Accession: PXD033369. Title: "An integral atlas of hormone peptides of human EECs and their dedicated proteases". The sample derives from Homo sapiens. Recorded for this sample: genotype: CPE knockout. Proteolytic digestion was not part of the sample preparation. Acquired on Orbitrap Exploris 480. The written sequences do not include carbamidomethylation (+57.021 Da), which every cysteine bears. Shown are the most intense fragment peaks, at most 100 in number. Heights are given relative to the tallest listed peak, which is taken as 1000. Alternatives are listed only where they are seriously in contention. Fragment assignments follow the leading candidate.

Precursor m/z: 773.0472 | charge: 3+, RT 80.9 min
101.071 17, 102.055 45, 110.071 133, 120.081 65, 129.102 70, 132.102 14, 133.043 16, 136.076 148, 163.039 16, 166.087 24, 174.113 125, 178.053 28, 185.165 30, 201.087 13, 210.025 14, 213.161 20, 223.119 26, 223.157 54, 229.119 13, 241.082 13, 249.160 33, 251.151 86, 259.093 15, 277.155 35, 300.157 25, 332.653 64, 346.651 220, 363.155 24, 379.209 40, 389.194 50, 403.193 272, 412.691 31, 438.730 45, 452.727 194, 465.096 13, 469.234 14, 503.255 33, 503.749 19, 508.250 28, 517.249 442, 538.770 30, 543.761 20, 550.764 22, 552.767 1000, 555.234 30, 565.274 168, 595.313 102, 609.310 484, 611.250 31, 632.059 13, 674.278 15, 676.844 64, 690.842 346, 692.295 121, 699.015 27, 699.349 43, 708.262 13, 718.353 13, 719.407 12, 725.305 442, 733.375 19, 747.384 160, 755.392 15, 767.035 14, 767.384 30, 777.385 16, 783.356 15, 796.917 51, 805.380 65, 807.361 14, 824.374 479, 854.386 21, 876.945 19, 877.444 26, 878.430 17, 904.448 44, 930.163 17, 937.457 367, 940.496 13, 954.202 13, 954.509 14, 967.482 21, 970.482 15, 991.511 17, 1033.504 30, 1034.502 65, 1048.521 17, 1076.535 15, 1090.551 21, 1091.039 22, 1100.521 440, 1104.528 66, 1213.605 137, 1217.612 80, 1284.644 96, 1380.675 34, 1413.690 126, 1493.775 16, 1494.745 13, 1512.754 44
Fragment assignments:
  102.06 Imm-E
  110.07 Imm-H
  120.08 Imm-F
  133.04 Imm-C(cam)
  136.08 Imm-Y
  166.09 y1
  185.17 int. LV-CO
  201.09 int. EA
  213.16 int. LV
  223.16 a2
  229.12 int. VE
  249.16 int. LY-CO
  251.15 b2
  277.16 int. LY
  300.16 int. VEA
  346.65 b6^2
  363.16 y6^2
  379.21 y3
  403.19 b7^2
  412.69 y7^2
  452.73 b8^2
  469.23 y8^2
  508.25 y4
  517.25 b9^2
  543.76 b10-H2O^2
  550.76 y9^2
  552.77 b10^2
  555.23 b5
  565.27 y5
  609.31 b11^2
  674.28 b6-H2O
  690.84 b12^2
  692.30 b6
  725.31 y6
  747.38 b13^2
  777.39 a7
  796.92 b14^2
  805.38 b7
  824.37 y7
  904.45 b8
  937.46 y8
  1076.54 b19^2
  1100.52 y9
  1104.53 b10
  1213.61 y10
  1217.61 b11
  1284.64 y11
  1380.68 b12
  1413.69 y12
  1494.75 y13-H2O
  1512.75 y13
Best match: HLCGSHLVEALYLVCGERGF
Posterior probability: 99%
PTMs: only the fixed ones | Molecular formula: C102H157N29O29S2 | Theoretical neutral mass: 2316.1143 Da | Backbone bonds with an ion: 15 of 19